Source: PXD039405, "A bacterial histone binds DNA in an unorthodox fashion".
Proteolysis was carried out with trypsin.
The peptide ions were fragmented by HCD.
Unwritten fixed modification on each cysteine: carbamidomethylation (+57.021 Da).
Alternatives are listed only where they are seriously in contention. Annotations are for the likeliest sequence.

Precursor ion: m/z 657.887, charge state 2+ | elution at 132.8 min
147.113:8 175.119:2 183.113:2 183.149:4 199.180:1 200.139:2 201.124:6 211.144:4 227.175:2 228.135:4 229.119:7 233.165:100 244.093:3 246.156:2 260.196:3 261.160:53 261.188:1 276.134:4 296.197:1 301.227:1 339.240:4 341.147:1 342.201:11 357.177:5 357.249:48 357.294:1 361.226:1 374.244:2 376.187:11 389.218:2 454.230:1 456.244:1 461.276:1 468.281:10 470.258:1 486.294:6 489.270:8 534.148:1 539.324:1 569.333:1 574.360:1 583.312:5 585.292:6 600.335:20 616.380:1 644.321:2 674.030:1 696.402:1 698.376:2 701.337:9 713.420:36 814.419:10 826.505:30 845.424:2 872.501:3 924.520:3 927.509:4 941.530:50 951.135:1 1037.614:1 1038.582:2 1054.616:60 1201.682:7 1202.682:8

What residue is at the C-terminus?
It is lysine (K).

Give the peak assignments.
- y1, 147.113
- int PL-28, 183.149
- int IL-28, 199.180
- int LN-28, 200.139
- int LD-28, 201.124
- int PL, 211.144
- int IL, 227.175
- int LN, 228.135
- int LD, 229.119
- a2, 233.165
- int NE, 244.093
- y2, 260.196
- b2, 261.160
- y3-18, 339.240
- int NEP, 341.147
- int LDI, 342.201
- int LNE, 357.177
- y3, 357.249
- b3, 374.244
- int FLD, 376.187
- int LNEP, 454.230
- int DILN, 456.244
- a4, 461.276
- y4-18, 468.281
- int ILNE, 470.258
- y4, 486.294
- b4, 489.270
- y5-17, 583.312
- y5, 600.335
- y6, 713.420
- y7, 826.505
- y8, 941.530
- y9, 1054.616
- y10, 1201.682
- y10 M+1, 1202.682

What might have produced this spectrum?
- LFLDILNEPLK (85%)
- LFLDLLNEPLK (10%)
Mass alone cannot separate the I and L versions.